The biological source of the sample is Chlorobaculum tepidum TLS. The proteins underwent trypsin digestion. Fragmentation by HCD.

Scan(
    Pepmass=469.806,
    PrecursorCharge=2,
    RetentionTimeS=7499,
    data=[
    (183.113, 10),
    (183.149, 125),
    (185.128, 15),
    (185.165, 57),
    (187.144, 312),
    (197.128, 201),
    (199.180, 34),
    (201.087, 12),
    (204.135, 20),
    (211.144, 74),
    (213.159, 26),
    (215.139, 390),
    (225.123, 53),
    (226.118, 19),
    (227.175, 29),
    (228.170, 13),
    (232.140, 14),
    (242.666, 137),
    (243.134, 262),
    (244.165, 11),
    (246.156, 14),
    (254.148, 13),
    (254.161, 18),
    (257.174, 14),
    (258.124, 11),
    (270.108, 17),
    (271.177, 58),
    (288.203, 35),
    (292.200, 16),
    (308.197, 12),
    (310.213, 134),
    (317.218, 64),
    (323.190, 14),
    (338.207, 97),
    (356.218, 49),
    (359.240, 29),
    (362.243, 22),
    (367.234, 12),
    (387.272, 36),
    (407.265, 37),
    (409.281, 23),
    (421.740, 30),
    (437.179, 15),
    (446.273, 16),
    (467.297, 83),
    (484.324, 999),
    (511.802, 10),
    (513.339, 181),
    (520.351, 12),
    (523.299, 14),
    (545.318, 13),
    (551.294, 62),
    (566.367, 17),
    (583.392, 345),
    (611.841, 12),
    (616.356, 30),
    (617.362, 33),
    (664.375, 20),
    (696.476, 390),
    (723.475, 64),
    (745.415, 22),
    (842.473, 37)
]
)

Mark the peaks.
ion	m/z
y4	484.324
a2	215.139
y6	696.476
y5	583.392
b2	243.134
VP internal	197.128
y4++	242.666
IVP internal	310.213
b3-H2O	338.207
y4-NH3	467.297
y2-NH3	271.177
IV-CO internal	185.165
b2-H2O	225.123
b3	356.218
y3	387.272
y2	288.203
LI-CO internal	199.180
LI internal	227.175
IV internal	213.159
IVPV internal	409.281
y5-NH3	566.367
y5++	292.200

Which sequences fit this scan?
  ELIVPVIR: high

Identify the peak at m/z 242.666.
Ion: y4++. m/z: 242.666. Corresponds to the last 4 residues (PVIR), charge 2+.